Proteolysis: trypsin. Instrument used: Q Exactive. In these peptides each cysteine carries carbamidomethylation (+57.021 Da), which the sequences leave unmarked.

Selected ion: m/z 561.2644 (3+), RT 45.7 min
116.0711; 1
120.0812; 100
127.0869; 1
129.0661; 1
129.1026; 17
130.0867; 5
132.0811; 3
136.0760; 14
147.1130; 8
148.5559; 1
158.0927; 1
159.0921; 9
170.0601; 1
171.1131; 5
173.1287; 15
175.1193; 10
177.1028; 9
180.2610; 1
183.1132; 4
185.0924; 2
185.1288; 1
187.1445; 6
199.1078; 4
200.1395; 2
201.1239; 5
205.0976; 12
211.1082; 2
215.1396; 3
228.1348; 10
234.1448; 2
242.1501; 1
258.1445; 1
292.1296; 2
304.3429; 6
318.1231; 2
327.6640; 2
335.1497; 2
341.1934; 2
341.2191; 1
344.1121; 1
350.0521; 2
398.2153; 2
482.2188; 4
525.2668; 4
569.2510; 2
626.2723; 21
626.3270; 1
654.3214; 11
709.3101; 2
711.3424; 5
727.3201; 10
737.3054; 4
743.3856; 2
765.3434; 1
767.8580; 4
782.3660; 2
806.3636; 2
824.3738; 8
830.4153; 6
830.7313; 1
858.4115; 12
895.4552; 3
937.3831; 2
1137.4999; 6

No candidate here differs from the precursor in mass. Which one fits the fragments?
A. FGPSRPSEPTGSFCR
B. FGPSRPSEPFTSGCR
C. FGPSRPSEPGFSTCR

Chosen: A (FGPSRPSEPTGSFCR). Matched b and y ion counts: 11 for A, 9 for B and 9 for C.

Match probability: 99%
Marked peaks: immonium F at 120.0812, y_1-NH3 at 158.0927, int PT-CO at 171.1131, y_1 at 175.1193, a_2 at 177.1028, int PS at 185.0924, int PT at 199.1078, b_2 at 205.0976, int GSF at 292.1296, y_2-NH3 at 318.1231, y_2 at 335.1497, int PSR at 341.1934, int GPSR at 398.2153, y_3 at 482.2188, y_4 at 569.2510, y_5 at 626.2723, int PSRPSE at 654.3214, y_6-H2O at 709.3101, y_6 at 727.3201, y_14^2 at 767.8580, y_7-H2O at 806.3636, y_7 at 824.3738, a_8 at 830.4153, b_8 at 858.4115, y_10 at 1137.4999